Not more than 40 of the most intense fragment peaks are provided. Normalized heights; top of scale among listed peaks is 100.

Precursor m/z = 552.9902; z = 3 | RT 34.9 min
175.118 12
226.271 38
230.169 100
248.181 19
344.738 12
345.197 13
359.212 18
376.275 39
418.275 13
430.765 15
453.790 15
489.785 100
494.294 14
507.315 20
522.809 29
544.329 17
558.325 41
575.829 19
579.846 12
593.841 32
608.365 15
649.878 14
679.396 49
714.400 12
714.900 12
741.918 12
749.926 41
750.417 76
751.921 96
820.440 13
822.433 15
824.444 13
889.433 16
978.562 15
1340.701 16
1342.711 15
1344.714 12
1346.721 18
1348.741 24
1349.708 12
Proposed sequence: [+229.1629]-EK[+229.1629]FDATMK[+229.1629]
Probability correct: 0.99
Mods: a TMT 6/10/11-plex tag on the N-terminus, a TMT 6/10/11-plex tag on K2 and a TMT 6/10/11-plex tag on K8
Elemental formula: C66[13C]12H128N13[15N]3O20S
Calculated monoisotopic mass: 1655.9525 Da
Mass error: -2.3 ppm
Cleavages seen: 5 of 7
Precursor neutral mass: 1655.949 Da
Order not fixed by the main ion series: K2-D4
Labelled peaks:
  230.169 tag ion
  359.212 b1+
  376.275 y1+
  489.785 b4++
  507.315 y2+
  575.829 b6++
  608.365 y3+
  649.878 y7++
  679.396 y4+
  978.562 b4+

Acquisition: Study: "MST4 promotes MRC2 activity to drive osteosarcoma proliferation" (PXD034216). The biological material was derived from Homo sapiens. Recorded for this sample: strain: SaOS-2; material: osteosarcoma cells; tmt mix: MST4 overexpression and empty vector control, three replicates each. The enzyme used for digestion was trypsin. The measurements used Orbitrap Fusion as the mass spectrometer and HCD for fragmentation.